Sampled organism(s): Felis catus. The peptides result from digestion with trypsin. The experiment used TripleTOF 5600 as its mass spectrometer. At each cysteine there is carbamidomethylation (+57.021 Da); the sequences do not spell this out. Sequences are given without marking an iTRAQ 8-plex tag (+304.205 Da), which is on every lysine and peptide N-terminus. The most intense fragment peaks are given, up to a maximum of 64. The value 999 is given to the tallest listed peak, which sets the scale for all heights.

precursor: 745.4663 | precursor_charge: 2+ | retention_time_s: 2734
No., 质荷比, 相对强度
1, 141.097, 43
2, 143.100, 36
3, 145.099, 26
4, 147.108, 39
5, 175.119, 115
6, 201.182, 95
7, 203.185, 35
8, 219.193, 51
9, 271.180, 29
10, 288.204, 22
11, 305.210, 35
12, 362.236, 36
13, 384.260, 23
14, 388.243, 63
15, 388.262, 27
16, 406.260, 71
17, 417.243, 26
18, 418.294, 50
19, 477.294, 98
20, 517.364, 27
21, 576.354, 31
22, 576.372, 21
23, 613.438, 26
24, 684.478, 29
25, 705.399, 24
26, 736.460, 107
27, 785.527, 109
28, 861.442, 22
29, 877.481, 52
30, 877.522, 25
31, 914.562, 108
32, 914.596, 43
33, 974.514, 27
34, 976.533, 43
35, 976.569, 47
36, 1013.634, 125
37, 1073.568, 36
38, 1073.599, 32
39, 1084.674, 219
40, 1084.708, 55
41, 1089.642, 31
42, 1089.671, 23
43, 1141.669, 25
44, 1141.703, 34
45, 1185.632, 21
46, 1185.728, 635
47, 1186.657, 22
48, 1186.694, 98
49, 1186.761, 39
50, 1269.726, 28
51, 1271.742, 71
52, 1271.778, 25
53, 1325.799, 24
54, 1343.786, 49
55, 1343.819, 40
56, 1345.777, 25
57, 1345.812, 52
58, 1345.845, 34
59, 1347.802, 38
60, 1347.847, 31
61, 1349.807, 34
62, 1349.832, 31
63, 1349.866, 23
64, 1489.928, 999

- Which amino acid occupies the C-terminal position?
  R, that is, arginine.

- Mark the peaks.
  y1 (175.12), y2-NH3 (271.18), y2 (288.20), cleaved tag (305.21), y3-NH3 (384.26), b1 (406.26), b2 (477.29), b3 (576.37), y5 (613.44), y6 (684.48), b4 (705.40), precursor-H2O^2 (736.46), y7 (785.53), b6 (877.48), y8 (914.56), b7 (976.57), y9 (1013.63), y10 (1084.67), b8 (1089.64), precursor (1489.93)

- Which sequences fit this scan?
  {"TAVETAVLLLR": "confident"}

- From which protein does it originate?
  T-complex protein 1 subunit gamma (CCT3, A0ABI7XF76), residues 508 to 518.

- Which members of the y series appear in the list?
  y1, y2, y5, y6, y7, y8, y9 and y10.

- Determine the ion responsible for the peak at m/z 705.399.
  You are looking at b4 at m/z 705.399, which corresponds to the first 4 residues (TAVE), charge 1+.